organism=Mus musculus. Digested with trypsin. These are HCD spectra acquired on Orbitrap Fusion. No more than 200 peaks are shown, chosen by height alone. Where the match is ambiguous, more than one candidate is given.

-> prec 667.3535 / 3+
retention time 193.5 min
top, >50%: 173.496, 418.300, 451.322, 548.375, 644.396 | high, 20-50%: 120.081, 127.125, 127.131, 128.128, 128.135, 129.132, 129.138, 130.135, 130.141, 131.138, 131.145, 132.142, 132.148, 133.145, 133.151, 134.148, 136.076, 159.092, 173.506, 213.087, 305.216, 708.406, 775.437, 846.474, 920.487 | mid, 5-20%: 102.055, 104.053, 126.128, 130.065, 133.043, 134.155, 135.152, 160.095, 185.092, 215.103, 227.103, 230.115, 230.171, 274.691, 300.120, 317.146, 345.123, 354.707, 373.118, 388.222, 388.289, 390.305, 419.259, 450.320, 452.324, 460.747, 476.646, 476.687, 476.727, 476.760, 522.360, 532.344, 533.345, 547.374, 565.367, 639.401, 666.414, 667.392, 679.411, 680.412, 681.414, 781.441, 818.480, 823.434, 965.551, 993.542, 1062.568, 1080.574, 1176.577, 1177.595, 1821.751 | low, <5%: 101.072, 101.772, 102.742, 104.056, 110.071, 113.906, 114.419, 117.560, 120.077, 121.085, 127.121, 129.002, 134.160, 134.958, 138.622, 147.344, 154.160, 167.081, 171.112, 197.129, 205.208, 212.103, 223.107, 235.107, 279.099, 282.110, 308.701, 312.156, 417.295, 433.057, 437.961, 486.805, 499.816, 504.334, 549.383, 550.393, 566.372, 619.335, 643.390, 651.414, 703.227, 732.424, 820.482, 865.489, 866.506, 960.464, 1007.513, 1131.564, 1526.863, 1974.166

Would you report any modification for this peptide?
Yes, the following: a TMTpro tag on the N-terminus, carbamidomethylation on C10 and a TMTpro tag on K12.

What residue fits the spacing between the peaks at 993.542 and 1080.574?
Delta = 87.032; match: serine (S) (residue mass 87.032).

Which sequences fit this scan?
(tmtpro)-LPEMAFSPDC(cam)PK(tmtpro) 0.99

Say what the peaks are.
y1 at 451.322 | y2 at 548.375 | y2²⁺ at 274.691 | y3 at 708.406 | y3²⁺ at 354.707 | y4 at 823.434 | y5 at 920.487 | y5²⁺ at 460.747 | y6 at 1007.513 | b1 at 418.300 | b3 at 644.396 | b4 at 775.437 | b5 at 846.474 | b6 at 993.542 | b7 at 1080.574 | b7-H2O at 1062.568 | a1 at 390.305 | a5 at 818.480 | a6 at 965.551 | SP-H2O internal at 167.081 | SP internal at 185.092 | PD internal at 213.087 | PE internal at 227.103 | FS internal at 235.107 | SPD-H2O internal at 282.110 | SPD internal at 300.120 | PDC(cam) internal at 373.118 | Imm-E at 102.055 | Imm-M at 104.053 | Imm-F at 120.081 | Imm-C(cam) at 133.043 | intact tag at 305.216 | tag reporter at 126.128 | tag reporter at 127.121 | tag reporter at 127.125 | tag reporter at 127.131 | tag reporter at 128.128 | tag reporter at 128.135 | tag reporter at 129.132 | tag reporter at 129.138 | tag reporter at 130.135 | tag reporter at 130.141 | tag reporter at 131.138 | tag reporter at 131.145 | tag reporter at 132.142 | tag reporter at 132.148 | tag reporter at 133.145 | tag reporter at 133.151 | tag reporter at 134.148 | tag reporter at 134.155 | tag reporter at 134.160 | tag reporter at 135.152 | Imm-F iso1 at 121.085 | y1 iso1 at 452.324 | y2 iso1 at 549.383

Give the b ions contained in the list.
b1, b3, b4, b5, b6 and b7.